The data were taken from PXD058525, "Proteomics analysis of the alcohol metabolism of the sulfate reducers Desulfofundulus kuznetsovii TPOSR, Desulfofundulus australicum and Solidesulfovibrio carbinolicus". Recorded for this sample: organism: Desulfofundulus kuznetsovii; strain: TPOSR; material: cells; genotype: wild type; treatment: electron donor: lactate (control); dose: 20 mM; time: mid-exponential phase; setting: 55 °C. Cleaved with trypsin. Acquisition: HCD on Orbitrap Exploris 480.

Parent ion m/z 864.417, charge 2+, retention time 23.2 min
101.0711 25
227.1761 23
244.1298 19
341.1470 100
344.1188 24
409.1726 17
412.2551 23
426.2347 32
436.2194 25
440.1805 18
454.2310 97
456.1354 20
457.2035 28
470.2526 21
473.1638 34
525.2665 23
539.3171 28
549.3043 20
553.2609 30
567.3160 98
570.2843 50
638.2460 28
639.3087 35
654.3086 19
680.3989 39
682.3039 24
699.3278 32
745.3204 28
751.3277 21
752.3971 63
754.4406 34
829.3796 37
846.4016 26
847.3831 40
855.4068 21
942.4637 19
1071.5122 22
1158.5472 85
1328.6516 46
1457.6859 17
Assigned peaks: [(101.0711, "immonium Q"), (440.1805, "b5-NH3"), (457.2035, "b5"), (470.2526, "y3"), (553.2609, "b6-NH3"), (570.2843, "b6"), (639.3087, "b7-H2O"), (829.3796, "y6"), (855.4068, "precursor-H2O++"), (942.4637, "y7"), (1071.5122, "y8"), (1158.5472, "y9"), (1328.6516, "y11"), (1457.6859, "y12")]
Best match: AAQEGISELTEEHWK (99%)
Calculated mass: 1726.8162 Da
Cleavages seen: 8 of 14
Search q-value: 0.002
From protein: tRNA 2-thiouridine synthesizing protein E (SAMN02745219_00880, A0A1M6DA88)
Residues: 34-48
Specificity: one end was not made by the enzyme